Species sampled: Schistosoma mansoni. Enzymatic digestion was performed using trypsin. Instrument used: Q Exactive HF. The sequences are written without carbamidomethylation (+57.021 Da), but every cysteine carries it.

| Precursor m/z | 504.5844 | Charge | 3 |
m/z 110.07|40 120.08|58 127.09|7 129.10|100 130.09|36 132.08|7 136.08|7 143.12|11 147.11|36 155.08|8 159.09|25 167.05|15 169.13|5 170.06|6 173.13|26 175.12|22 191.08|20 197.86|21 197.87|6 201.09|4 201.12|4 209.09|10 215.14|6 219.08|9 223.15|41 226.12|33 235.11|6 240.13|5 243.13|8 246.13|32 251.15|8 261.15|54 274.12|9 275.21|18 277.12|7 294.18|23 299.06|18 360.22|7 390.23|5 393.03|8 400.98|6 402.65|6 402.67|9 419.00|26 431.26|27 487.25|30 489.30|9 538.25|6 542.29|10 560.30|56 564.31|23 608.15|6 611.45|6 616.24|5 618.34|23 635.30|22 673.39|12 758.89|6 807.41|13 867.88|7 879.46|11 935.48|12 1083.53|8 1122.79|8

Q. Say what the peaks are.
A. 147.11 [y1+ +K], 261.15 [y2+ +N], 360.22 [y3+ +V], 431.26 [y4+ +A], 560.30 [y5+ +E], 673.39 [y6+ +L], 935.48 [y8+ +DF], 219.08 [b2+ +M(+15.99)A], 129.10 [y1-H2O+], 130.09 [y1-NH3+], 542.29 [y5-H2O+], 155.08 [b2-CH4SO+], 191.08 [a2+], 120.08 [imm F]

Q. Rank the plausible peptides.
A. M(+15.99)ATEKDFLEAVNK
ID confidence: secure

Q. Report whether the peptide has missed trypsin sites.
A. 1 in total, after K5.

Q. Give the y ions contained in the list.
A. y1, y2, y3, y4, y5, y6 and y8.

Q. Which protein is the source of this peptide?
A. 26S proteasome regulatory subunit 7 (G4V969), residues 403 to 415; the same sequence is also encoded elsewhere (other genes: 1).

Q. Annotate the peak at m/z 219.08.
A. At m/z 219.08: b2+, corresponding to the first 2 residues (MA), charge 1+.